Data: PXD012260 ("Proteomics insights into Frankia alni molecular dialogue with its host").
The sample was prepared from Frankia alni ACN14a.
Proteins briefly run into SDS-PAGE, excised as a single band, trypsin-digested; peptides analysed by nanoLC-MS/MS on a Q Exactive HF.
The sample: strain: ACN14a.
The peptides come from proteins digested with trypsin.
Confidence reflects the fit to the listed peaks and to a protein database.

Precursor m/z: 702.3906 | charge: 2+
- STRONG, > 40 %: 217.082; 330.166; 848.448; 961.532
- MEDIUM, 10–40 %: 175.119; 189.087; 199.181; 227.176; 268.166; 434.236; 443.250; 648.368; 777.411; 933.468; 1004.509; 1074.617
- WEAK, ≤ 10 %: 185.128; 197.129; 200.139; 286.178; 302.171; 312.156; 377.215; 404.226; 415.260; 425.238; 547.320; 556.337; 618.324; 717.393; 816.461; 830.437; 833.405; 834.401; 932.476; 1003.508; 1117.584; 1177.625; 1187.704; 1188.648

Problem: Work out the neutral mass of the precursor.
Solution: 1402.767 Da, the result of (m/z minus 1.00728) times 2.

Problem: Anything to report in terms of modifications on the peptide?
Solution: No modifications to list.

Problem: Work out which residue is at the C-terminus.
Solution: It is arginine (R).

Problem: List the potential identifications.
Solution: SEILIAETLGTTR
Match confidence: firm, 99%

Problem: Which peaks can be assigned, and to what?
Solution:
y8 848.448
b3 330.166
b2 217.082
y9 961.532
y10 1074.617
y7 777.411
b4 443.250
y6 648.368
y4 434.236
IL internal 227.176
y1 175.119
IL-CO internal 199.181
a2 189.087
y5 547.320
b3-H2O 312.156
b4-H2O 425.238
y11 1187.704
a3 302.171
IA internal 185.128
y3 377.215
y8-H2O 830.437
b5 556.337